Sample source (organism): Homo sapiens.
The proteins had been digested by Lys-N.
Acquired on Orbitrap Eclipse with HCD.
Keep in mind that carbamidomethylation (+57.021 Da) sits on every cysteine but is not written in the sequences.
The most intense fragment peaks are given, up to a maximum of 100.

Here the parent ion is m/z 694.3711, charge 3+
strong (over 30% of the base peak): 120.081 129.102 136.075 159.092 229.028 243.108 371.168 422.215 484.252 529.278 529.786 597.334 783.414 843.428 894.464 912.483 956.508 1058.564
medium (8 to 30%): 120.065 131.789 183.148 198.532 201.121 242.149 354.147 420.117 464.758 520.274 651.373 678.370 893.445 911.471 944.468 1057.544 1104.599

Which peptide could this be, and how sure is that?
KEKDNIDITLQWLIQHS
P(correct): 99%

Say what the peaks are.
imm. W	159.092
int(LQ)	242.149
y(2)+	243.108
y(3)-NH3+	354.147
y(3)+	371.168
b(7)++	422.215
y(4)+	484.252
b(9)-H2O++	520.274
b(9)++	529.278
y(5)+	597.334
y(6)+	783.414
b(7)+	843.428
y(7)+	911.471
y(15)++	912.483
b(8)+	956.508
b(9)+	1057.544

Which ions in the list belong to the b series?
b7, b8 and b9.

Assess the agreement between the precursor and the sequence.
By calculation the m/z is 694.3724, which means an error of -1.8 ppm.

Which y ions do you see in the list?
y2, y3, y4, y5, y6, y7 and y15.